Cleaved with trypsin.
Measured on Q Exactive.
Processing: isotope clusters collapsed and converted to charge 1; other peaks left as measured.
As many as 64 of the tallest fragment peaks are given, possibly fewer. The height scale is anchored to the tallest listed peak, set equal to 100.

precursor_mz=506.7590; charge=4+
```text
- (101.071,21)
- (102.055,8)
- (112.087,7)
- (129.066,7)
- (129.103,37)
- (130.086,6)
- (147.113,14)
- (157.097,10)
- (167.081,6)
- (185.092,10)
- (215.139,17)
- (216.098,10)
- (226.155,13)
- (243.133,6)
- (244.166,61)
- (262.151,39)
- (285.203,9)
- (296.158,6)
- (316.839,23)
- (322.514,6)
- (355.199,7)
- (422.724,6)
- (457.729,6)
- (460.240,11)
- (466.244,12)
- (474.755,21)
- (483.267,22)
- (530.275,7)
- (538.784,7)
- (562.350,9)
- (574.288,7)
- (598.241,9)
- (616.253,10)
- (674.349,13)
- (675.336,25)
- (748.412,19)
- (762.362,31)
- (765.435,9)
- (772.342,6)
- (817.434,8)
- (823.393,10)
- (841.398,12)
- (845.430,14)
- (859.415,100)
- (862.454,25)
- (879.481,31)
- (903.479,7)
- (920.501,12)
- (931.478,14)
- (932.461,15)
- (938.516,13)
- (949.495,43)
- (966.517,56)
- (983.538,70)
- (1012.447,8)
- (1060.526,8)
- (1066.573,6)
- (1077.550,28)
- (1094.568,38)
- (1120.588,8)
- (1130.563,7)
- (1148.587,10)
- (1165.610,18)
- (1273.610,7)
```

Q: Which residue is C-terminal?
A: K = lysine.

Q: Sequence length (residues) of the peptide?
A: Peptide length = 19 residues.

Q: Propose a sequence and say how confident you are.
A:
- RKPPTANNSQAPSTNSEPK [0.99]

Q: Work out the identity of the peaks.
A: y8 = 859.42, y2 = 244.17, b9 = 966.52, b9-NH3 = 949.50, b10 = 1094.57, y1-H2O = 129.10, b8 = 879.48, y7 = 762.36, b10-NH3 = 1077.55, b8-NH3 = 862.45, y6 = 675.34, imm Q = 101.07, b9-H2O^2+ = 474.76, b7-NH3 = 748.41, b11 = 1165.61, y1 = 147.11, y2-H2O = 226.16, a9 = 938.52, y8-H2O = 841.40, y4 = 460.24, PS-CO internal = 157.10, PS internal = 185.09, b11-NH3 = 1148.59, SQ internal = 216.10, PSTNSE internal = 616.25, b7 = 765.44, b5-H2O = 562.35, b2 = 285.20, imm E = 102.06, b10-H2O^2+ = 538.78, y5 = 574.29, imm R-NH3 = 112.09, y3-H2O = 355.20, PS-H2O internal = 167.08, a10 = 1066.57, y1-NH3 = 130.09

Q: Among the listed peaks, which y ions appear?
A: y1, y2, y4, y5, y6, y7 and y8.

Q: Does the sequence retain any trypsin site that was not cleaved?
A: Total missed: 1 (after R1).

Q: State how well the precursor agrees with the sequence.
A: Calculated m/z 506.7593 implies an error of -0.7 ppm.